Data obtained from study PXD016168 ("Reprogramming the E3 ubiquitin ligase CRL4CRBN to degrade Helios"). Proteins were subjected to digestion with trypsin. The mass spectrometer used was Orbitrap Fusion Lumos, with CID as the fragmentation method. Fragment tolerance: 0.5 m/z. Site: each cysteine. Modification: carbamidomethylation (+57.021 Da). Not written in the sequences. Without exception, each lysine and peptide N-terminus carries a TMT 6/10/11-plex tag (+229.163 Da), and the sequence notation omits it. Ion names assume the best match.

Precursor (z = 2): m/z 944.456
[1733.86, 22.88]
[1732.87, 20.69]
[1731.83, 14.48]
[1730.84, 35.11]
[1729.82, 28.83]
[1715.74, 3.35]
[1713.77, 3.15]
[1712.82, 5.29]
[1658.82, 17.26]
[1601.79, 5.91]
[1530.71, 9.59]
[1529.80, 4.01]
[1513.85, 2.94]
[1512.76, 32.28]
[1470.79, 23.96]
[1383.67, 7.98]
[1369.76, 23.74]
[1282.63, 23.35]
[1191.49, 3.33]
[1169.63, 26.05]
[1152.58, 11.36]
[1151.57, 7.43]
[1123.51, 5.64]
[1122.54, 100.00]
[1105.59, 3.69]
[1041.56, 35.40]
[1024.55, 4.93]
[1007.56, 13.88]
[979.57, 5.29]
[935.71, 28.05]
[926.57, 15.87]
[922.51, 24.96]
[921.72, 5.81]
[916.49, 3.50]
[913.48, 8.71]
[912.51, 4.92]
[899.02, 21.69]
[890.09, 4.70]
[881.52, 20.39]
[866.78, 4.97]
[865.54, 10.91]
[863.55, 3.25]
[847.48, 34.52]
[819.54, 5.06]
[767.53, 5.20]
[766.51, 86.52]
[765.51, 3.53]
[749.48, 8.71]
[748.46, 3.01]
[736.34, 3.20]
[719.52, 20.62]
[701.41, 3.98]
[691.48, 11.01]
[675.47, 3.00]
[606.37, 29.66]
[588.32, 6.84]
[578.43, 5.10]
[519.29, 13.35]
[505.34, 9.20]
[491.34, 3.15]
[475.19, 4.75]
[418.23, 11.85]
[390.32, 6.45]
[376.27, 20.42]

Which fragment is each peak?
376.27 y1 | 505.34 y2 | 766.51 y4 | 881.52 y5 | 1041.56 y6 | 1169.63 y7 | 1369.76 y9 | 1470.79 y10 | 1601.79 y11 | 418.23 b2 | 519.29 b3 | 719.52 b5 | 847.48 b6 | 1007.56 b7 | 1122.54 b8 | 1383.67 b10 | 1512.76 b11 | 748.46 y4-H2O | 749.48 y4-NH3 | 863.55 y5-H2O | 1024.55 y6-NH3 | 1151.57 y7-H2O | 1152.58 y7-NH3 | 588.32 b4-H2O | 701.41 b5-H2O | 1105.59 b8-NH3 | 390.32 a2 | 491.34 a3 | 578.43 a4 | 691.48 a5 | 819.54 a6 | 979.57 a7 | 606.37 b4 or y3 | 1282.63 y8 or b9 | 935.71 parent-H2O++ | 767.53 y4 isotope | 1123.51 b8 isotope | 1513.85 b11 isotope

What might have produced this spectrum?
{"GMTSLQCDCTEK": "99%"}

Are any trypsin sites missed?
Missed sites: 0.

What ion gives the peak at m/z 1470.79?
The ion observed at m/z 1470.79 is y10. It represents the last 10 residues (TSLQCDCTEK), charge 1+.

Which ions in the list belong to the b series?
b2, b3, b5, b6, b7, b8, b10 and b11.